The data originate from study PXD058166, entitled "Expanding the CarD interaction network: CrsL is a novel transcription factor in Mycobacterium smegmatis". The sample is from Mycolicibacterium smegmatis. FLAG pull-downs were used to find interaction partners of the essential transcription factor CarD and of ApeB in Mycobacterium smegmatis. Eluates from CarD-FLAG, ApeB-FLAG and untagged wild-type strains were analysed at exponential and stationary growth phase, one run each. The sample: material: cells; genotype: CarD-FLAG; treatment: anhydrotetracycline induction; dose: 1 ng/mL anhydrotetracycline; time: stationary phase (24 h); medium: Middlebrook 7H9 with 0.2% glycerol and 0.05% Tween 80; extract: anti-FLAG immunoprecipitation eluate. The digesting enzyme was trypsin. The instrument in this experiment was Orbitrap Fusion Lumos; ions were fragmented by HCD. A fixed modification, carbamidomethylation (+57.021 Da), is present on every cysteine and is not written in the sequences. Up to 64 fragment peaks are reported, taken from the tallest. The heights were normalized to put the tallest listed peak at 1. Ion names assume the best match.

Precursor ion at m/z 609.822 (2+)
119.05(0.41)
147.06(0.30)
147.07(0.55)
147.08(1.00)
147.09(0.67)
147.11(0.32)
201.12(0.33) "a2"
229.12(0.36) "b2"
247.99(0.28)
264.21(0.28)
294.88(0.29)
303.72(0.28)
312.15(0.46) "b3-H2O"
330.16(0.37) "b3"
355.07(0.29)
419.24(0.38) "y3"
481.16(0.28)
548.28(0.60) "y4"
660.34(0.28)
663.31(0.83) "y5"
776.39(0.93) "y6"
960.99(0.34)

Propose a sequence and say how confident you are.
IDTLLDEFPR
How sure: 0.99

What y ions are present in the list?
y3, y4, y5 and y6.